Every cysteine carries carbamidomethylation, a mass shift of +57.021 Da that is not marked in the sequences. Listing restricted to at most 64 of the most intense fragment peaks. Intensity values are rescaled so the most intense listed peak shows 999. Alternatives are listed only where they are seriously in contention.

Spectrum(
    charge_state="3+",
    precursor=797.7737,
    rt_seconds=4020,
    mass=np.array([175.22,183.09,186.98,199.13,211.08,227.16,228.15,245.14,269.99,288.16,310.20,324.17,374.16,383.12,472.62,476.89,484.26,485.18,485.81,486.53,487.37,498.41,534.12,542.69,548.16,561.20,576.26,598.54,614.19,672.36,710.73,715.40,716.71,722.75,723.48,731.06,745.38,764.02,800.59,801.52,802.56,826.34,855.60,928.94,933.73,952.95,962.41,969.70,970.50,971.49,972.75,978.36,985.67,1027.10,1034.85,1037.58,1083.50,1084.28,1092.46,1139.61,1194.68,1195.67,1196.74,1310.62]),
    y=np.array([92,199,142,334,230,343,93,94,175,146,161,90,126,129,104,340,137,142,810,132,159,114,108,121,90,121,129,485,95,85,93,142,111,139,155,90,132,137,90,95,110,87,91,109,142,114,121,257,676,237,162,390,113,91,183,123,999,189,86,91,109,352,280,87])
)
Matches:
* ILPIVYRDGPAPEPGTEVIAGAR [99%]
Mods: none
Calculated monoisotopic mass: 2390.2958 Da
Precursor error: +1.5 ppm
Bond coverage: 12 of 22
Annotation:
y(1): 175.22
a(2): 199.13
b(2): 227.16
b(3): 324.17
y(4): 374.16
b(8) 2+ or y(10) 2+: 485.81
y(5): 487.37
b(11) 2+: 598.54
y(7): 715.40
b(7): 855.60
y(18) 2+: 928.94
b(18) 2+: 952.95
y(10): 970.50
y(10) isotope: 971.49
y(19) 2+: 978.36
y(20) 2+: 1034.85
y(21) 2+: 1083.50
y(22) 2+: 1139.61
b(11): 1195.67
b(11) isotope: 1196.74

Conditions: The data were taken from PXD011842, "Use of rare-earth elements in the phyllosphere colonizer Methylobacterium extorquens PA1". In terms of species, the sample is from Methylorubrum extorquens PA1. The sample: strain: PA1; material: bacterial cells. The proteins underwent trypsin digestion. Acquired on Orbitrap Fusion with HCD. Fragment m/z values are accurate only to about 0.5.